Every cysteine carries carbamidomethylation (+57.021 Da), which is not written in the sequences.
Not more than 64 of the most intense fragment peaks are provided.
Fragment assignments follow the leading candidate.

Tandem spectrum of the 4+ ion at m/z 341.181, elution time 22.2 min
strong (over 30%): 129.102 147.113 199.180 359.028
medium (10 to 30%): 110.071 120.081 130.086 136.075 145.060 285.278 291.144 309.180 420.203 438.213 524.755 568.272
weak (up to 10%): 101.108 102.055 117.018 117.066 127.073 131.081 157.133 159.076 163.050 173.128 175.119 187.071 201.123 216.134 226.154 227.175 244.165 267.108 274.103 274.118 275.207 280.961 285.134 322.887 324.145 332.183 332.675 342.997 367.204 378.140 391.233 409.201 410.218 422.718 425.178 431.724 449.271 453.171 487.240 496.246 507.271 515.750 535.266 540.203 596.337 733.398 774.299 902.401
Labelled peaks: 147.11 = y1 +K | 275.21 = y2 +K | 449.27 = y4 +SS | 596.34 = y5 +F | 733.40 = y6 +H | 367.20 = y6²⁺ | 431.72 = y7²⁺ +E | 496.25 = y8²⁺ +E | 524.76 = y9²⁺ +G | 568.27 = y10²⁺ +S | 227.18 = b2 +LI | 129.10 = y1-H2O | 130.09 = y1-NH3 | 216.13 = y4-H2O²⁺ | 422.72 = y7-H2O²⁺ | 487.24 = y8-H2O²⁺ | 515.75 = y9-H2O²⁺ | 199.18 = a2 | 274.10 = SGE internal | 453.17 = GEEH internal | 101.11 = imm. K | 102.06 = imm. E | 110.07 = imm. H | 120.08 = imm. F
Peptide call: LISGEEHFSSKK (very high)
Modifications: none | Chemical formula: C60H96N16O20 | Monoisotopic mass: 1360.6987 Da | Intensity explained: 50%

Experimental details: The sample analysed here came from Homo sapiens. Sample details: method: strong cation exchange fractionation; extract: strong cation exchange peptide fraction; fraction: SCX fraction X. Protein cleavage by trypsin. The fragmentation method was HCD.